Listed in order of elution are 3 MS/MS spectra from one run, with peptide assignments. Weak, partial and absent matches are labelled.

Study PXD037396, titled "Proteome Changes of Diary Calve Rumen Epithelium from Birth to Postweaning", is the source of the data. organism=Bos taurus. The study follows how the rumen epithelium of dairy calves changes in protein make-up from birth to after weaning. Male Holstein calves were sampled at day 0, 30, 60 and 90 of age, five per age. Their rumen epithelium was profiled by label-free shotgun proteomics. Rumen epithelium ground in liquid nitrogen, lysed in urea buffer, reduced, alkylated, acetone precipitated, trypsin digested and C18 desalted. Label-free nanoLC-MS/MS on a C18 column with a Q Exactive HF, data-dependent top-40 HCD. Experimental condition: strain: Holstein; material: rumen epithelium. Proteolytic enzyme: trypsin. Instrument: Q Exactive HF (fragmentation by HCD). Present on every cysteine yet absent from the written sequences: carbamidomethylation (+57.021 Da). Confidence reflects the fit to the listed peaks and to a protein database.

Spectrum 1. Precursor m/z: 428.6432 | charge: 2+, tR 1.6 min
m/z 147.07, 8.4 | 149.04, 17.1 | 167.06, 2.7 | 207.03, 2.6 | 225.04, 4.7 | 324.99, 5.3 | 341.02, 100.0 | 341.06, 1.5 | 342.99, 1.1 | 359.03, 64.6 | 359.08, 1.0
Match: unknown
Observed mass: 855.272 Da

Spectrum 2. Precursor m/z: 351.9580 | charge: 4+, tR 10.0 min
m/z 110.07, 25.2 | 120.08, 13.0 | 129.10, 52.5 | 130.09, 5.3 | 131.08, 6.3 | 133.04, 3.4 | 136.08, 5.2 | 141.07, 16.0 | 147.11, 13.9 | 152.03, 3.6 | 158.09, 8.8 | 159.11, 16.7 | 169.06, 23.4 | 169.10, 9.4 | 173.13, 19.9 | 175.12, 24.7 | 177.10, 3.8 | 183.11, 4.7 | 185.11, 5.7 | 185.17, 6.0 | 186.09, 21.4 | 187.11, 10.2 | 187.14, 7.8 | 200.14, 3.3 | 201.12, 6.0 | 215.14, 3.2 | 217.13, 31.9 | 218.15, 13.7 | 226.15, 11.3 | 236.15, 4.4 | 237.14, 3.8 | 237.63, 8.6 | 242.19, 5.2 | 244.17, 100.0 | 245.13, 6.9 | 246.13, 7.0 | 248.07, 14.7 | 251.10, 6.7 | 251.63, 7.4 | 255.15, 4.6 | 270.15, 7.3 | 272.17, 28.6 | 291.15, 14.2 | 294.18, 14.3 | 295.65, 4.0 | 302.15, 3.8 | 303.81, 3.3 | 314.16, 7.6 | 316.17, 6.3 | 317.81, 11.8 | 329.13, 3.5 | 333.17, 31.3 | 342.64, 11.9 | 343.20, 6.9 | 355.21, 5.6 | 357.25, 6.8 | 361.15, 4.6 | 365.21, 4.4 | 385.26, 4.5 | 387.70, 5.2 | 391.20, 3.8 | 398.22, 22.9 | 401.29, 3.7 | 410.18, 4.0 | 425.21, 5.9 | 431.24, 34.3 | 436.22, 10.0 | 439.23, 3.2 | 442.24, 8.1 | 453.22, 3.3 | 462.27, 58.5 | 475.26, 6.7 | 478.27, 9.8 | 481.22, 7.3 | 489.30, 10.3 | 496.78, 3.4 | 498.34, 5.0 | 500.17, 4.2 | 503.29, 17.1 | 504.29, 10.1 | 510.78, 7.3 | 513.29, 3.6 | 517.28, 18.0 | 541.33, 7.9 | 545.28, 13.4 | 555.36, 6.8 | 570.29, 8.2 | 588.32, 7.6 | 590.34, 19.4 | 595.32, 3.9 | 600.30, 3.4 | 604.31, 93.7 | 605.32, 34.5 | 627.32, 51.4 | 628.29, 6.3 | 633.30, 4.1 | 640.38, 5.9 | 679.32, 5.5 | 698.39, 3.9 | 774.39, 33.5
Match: unidentified
Observed mass: 1403.803 Da

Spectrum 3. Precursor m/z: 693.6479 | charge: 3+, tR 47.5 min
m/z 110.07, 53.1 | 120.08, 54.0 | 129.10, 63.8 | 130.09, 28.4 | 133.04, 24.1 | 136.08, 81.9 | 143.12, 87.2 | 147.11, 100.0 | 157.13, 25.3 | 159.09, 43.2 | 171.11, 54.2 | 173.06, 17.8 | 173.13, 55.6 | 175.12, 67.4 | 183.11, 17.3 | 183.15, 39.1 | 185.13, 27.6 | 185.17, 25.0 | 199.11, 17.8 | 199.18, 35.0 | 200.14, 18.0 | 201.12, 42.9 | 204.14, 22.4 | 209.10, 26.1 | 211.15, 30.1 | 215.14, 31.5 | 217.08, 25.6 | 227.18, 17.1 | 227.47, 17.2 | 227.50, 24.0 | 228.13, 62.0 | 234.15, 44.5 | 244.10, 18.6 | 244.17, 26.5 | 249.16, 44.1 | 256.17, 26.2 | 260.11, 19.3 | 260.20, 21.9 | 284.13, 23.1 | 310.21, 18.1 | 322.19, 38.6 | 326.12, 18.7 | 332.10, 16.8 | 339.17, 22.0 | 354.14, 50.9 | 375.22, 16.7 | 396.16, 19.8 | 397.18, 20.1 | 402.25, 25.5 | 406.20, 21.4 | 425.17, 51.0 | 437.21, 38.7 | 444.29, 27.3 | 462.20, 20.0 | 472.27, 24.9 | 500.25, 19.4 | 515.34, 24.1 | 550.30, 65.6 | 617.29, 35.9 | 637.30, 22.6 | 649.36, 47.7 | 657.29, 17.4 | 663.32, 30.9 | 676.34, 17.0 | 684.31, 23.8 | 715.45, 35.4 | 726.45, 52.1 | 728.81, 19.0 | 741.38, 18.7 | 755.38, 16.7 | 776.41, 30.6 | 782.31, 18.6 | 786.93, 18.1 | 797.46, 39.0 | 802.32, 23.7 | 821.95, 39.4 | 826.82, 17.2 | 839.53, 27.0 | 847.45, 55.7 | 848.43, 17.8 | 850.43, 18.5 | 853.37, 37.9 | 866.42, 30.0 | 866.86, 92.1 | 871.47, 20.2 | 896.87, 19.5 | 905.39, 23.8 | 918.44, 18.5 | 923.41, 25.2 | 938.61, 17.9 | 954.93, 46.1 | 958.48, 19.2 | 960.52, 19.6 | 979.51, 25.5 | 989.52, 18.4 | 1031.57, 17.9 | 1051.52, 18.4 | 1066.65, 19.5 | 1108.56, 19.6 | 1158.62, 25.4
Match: unidentified
Observed mass: 2077.922 Da